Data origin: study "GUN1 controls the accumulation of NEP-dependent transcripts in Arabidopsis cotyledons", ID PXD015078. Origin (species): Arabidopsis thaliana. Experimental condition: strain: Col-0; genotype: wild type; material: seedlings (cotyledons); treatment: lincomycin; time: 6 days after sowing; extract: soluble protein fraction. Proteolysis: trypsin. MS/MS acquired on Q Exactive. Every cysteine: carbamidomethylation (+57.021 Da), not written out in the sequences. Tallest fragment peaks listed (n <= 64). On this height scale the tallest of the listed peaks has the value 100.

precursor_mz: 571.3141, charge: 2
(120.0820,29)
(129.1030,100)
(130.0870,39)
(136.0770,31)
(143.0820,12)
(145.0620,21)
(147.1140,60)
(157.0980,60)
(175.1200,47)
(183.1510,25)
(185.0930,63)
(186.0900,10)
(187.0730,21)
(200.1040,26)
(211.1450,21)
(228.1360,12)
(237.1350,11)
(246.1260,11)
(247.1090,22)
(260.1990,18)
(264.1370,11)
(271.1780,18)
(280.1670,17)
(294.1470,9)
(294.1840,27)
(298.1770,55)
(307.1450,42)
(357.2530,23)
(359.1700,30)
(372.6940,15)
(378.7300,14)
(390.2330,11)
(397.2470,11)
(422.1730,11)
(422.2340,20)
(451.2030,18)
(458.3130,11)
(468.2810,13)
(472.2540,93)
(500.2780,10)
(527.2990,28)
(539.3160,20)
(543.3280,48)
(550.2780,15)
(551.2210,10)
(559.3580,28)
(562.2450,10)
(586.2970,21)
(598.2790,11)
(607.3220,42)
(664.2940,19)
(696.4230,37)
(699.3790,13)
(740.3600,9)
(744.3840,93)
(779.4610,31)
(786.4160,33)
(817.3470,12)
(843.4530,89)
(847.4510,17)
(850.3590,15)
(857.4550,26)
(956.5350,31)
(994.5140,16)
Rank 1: AAGVM[Oxidation]HTVALR
Probability: 0.98
Calculated monoisotopic mass: 1140.6074 Da | Intensity explained: 21% | Bond coverage: 7 of 10 | Order not fixed by the main ion series: V8-L10
Identified fragments:
- 143.08: b2
- 175.12: y1
- 200.10: b3
- 271.18: y2-NH3
- 390.23: y7-CH4SO^2
- 422.23: y7^2
- 458.31: y4
- 468.28: y9-CH4SO^2
- 500.28: y9^2
- 539.32: precursor-CH4SO^2
- 559.36: y5
- 696.42: y6
- 779.46: y7-CH4SO
- 843.45: y7
Looks chimeric with: SPIVHNQAFK, charge 2, m/z 570.81; its peaks: y1 147.11, b2 185.09, y2 294.18, b3 298.18, b4 397.25, y5 607.32, y6 744.38, b8 847.45, y8 956.54, b9 994.51